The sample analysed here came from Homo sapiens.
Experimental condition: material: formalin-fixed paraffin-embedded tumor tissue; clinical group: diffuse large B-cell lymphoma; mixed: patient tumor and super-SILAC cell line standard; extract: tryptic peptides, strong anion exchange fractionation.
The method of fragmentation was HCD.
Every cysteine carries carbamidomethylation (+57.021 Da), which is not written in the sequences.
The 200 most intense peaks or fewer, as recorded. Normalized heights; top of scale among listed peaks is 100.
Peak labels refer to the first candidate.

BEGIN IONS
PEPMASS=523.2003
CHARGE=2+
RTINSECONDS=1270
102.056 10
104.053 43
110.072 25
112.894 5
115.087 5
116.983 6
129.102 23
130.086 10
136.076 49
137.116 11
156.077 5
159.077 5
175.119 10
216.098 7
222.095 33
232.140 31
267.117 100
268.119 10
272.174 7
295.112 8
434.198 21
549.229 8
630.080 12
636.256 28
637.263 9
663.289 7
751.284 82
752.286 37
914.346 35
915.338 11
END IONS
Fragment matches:
| m/z | ion |
|---|---|
| 175.119 | y1 |
| 232.140 | y2 |
| 434.198 | y4 |
| 549.229 | y5 |
| 636.256 | y6 |
| 751.284 | y7 |
| 914.346 | y8 |
| 295.112 | b2 |
| 267.117 | a2 |
| 104.053 | imm M |
| 136.076 | imm Y |
| 268.119 | a2 13C |
| 637.263 | y6 13C |
| 752.286 | y7 13C |
Peptide matches:
1) MYDSDSDGR, probability 0.99
Mods: none | Chemical formula: C40H60N12O19S | Theoretical neutral mass: 1044.3818 Da | Precursor mass error: +4.0 ppm | Matched intensity: 72% | Bonds covered: 7 of 8 | Neutral mass: 1044.386 Da